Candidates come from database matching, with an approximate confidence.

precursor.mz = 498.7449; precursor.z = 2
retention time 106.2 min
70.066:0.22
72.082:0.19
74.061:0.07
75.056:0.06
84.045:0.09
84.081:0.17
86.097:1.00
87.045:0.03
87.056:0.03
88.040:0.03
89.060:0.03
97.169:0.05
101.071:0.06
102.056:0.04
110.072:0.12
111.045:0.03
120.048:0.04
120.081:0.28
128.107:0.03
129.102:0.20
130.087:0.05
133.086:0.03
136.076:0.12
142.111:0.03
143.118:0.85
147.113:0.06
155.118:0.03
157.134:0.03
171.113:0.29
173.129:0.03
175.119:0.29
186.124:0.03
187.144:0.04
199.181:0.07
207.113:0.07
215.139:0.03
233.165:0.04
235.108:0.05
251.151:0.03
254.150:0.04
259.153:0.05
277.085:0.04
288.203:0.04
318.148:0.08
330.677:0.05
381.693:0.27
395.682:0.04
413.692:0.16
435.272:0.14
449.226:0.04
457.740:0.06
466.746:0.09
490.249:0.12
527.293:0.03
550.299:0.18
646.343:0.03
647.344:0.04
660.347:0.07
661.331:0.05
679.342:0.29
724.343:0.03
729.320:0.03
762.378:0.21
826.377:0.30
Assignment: GIM[+15.9949]EDFIR
Reliability: very strong
Competing matches: n/a
Chemical formula: C43H69N11O14S | Share of listed intensity explained: 64% | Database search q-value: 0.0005 | Protein match: Rab3 GTPase-activating protein catalytic subunit (Rab3GAP1, Q9VQ26) | Residues: 654-661 | Species: Drosophila melanogaster | Measured neutral mass: 995.475 Da | Residues the ladder does not order: G1-I2
What each peak is:
84.045,immonium E-H2O
86.097,immonium L/I
88.040,immonium D
102.056,immonium E
120.081,immonium F
143.118,a2
171.113,b2
175.119,y1
254.150,b3-CH4SO
277.085,int(M[+15.9949]E)
288.203,y2
318.148,b3
381.693,y6-CH4SO 2+
413.692,y6 2+
435.272,y3
466.746,precursor-CH4SO 2+
550.299,y4
661.331,y5-H2O
679.342,y5
762.378,y6-CH4SO
826.377,y6

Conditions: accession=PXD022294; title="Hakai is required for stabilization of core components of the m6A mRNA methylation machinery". In terms of species, the sample is from Drosophila melanogaster. Sample details: strain: S2R+; material: cells; genotype: control knockdown (lacZ dsRNA). Protein cleavage by trypsin. For these measurements the instrument was Q Exactive Plus and fragmentation was done by HCD.